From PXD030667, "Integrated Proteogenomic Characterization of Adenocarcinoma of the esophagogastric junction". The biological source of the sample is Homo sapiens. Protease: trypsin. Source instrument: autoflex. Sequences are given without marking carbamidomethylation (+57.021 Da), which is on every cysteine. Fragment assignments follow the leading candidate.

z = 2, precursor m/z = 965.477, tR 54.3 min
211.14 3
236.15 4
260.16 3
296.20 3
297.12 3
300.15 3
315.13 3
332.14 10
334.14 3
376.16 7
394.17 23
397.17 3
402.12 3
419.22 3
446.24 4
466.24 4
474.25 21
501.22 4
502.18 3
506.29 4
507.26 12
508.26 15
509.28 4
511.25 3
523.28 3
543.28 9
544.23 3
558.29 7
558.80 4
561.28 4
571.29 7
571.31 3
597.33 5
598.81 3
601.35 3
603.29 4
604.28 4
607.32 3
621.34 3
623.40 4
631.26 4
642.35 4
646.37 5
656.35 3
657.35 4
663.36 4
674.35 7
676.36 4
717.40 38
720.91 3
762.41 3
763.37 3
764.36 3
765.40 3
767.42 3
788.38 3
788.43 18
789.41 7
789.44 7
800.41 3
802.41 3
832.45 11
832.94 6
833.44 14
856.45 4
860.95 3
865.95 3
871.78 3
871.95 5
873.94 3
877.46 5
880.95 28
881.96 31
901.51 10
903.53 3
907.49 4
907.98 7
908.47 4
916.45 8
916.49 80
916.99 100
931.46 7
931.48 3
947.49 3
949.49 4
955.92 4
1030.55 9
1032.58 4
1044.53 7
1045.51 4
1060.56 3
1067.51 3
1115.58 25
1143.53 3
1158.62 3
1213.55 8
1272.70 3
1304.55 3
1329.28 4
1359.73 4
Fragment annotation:
y3+ +CSK	394.17
y4+ +I	507.26
y6+ +PI	717.40
y7+ +A	788.43
y8+ +L	901.51
y9+ +E	1030.55
y10+ +Q	1158.62
b11+	1213.55
y3-H2O+	376.16
b5-H3PO4+	474.25
b6-H3PO4+	561.28
b7-H3PO4+	674.35
b8-H3PO4+	802.41
b9-H3PO4+	931.46
b10-H3PO4+	1044.53
b11-H3PO4+	1115.58
b11-H3PO4++	558.29
b13-H3PO4++	663.36
prec-H3PO4++	916.49
PIICS internal	571.29
prec-H3PO4++ M+1	916.99
ID: VS(ph)PHASLQELAPIICSK [0.60]; VSPHAS(ph)LQELAPIICSK [0.35]
Positional isomers that this scan does not fully resolve.
Taxon: Homo sapiens